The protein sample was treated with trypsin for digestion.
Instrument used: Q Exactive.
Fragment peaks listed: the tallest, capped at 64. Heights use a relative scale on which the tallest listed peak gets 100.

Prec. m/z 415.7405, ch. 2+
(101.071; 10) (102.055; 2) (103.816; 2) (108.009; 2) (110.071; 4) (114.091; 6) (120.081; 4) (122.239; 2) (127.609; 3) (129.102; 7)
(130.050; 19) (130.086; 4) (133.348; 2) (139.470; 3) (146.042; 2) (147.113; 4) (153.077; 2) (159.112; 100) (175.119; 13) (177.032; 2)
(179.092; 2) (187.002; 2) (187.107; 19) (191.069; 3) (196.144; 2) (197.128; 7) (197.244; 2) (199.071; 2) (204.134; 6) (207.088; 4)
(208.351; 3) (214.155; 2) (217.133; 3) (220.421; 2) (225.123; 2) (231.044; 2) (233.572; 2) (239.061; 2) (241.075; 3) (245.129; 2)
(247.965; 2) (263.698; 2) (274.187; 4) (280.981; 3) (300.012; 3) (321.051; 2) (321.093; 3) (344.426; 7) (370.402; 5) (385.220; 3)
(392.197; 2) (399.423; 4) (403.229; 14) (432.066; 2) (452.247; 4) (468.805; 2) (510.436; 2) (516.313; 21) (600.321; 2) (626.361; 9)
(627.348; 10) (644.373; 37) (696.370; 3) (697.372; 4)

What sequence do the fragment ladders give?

Converting the precursor at m/z 415.7405 (2+) to neutral mass gives 829.466 Da.

The y ions, taken from the C-terminus, build up from water plus a proton (19.018):
y1 175.119: +156.101 = R
y2 274.187: +99.068 = V
y3 403.229: +129.042 = E
y4 516.313: +113.084 = L/I
y5 644.373: +128.060 = Q
Going from the last y ion to the whole peptide (MH+): 186.10 = tentatively S + V, order unknown

What the steps support is <186.10>QLEVR; they leave the rest open. Mass does not tell L from I, so L stands for either.

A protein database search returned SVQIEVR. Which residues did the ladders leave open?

- SV: calculated 186.100, observed 186.10
Peptide mass: 829.466 Da (calculated).

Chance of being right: 99%
Fragment assignments: 101.071 -> imm. Q, 102.055 -> imm. E, 159.112 -> a2, 175.119 -> y1, 187.107 -> b2, 274.187 -> y2, 385.220 -> y3-H2O, 403.229 -> y3, 516.313 -> y4, 626.361 -> y5-H2O, 627.348 -> y5-NH3, 644.373 -> y5